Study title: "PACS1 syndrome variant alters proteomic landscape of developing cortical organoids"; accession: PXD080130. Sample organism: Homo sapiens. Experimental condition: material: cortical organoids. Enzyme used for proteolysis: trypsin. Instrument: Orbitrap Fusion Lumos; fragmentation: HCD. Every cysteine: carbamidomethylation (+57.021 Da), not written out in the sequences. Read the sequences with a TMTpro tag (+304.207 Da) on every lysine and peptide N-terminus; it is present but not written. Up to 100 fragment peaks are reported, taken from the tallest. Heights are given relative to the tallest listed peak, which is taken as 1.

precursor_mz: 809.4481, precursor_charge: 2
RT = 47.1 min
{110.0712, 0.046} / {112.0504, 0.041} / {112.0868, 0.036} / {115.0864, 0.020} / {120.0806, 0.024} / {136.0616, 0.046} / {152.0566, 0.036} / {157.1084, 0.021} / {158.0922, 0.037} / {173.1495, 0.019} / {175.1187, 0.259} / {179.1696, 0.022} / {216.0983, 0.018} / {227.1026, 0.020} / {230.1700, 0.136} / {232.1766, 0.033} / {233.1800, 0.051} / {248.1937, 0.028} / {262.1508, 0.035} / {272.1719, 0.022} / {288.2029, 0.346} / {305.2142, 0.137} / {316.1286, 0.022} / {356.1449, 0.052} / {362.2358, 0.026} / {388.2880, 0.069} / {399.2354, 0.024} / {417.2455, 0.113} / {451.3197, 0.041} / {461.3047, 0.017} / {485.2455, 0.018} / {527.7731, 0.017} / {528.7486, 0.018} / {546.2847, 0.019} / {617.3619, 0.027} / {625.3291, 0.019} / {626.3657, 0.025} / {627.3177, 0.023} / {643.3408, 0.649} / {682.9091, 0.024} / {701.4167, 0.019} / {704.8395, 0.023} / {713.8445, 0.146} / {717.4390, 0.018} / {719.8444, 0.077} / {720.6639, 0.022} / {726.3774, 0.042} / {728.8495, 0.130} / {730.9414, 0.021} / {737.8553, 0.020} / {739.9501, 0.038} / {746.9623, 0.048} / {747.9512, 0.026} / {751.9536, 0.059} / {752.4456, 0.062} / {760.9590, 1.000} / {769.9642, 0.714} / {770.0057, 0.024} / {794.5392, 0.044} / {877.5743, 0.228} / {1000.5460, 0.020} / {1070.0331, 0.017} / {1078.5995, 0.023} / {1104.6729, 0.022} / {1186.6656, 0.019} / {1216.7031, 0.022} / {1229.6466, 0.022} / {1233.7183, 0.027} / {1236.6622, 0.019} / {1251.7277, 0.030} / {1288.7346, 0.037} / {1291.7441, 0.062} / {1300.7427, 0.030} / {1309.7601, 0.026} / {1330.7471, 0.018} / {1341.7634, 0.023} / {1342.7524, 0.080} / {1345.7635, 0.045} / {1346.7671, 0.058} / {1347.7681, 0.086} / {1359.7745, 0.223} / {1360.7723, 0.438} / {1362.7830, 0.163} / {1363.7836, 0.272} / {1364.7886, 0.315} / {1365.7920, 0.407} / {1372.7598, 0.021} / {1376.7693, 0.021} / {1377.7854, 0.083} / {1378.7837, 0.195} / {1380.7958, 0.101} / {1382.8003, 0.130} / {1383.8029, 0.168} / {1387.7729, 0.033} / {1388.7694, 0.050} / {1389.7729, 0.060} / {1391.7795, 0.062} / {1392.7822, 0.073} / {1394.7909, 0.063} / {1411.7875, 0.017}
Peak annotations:
- 112.0868: imm R-NH3
- 157.1084: y1-H2O
- 158.0922: y1-NH3
- 175.1187: y1
- 288.2029: y2
- 305.2142: intact tag
- 356.1449: internal PEE
- 362.2358: b1
- 399.2354: y3-H2O
- 417.2455: y3
- 546.2847: y4
- 625.3291: y5-H2O
- 643.3408: y5
- 726.3774: y6-H3PO4
- 794.5392: b2
- 877.5743: b3-H3PO4
Proposed peptide: GKT[Phospho]PEEIR
Assignment confidence: 99%
Competing matches: nothing close
Modified residues: phosphorylation on T3
Molecular formula: C55[13C]14H119N14[15N]4O23P
Precursor error: +2.0 ppm
Intensity explained: 23%
Bonds covered: 7 of 7
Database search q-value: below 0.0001
Residues whose order the peaks leave open: none